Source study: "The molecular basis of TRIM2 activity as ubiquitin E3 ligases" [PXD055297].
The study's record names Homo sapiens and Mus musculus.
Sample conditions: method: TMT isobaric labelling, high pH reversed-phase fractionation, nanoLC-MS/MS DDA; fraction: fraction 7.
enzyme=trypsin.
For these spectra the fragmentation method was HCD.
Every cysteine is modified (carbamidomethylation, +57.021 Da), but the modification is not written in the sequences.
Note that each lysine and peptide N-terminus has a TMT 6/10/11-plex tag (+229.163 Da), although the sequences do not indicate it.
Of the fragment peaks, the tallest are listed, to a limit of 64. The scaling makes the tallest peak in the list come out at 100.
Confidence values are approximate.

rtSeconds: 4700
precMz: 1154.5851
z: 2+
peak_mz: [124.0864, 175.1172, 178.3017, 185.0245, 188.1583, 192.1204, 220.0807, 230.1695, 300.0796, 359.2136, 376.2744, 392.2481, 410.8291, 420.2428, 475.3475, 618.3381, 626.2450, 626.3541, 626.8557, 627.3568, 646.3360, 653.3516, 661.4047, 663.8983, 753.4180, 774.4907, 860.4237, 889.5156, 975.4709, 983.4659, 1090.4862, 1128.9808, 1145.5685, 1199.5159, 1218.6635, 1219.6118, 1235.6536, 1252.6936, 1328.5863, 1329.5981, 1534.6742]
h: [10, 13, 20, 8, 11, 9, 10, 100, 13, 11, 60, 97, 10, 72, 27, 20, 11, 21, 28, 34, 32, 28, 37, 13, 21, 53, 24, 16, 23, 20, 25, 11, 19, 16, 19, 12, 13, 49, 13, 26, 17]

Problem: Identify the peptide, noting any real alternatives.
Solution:
1. W[+3.9949]PEVDDDSIEDLGEVK - 90%

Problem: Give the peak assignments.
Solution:
mz,ion
230.1695,whole tag
376.2744,y1
392.2481,a1
420.2428,b1
475.3475,y2
618.3381,a3
646.3360,b3
661.4047,y4
774.4907,y5
860.4237,b5
889.5156,y6
975.4709,b6
1090.4862,b7
1145.5685,p-H2O++
1218.6635,y9
1534.6742,b11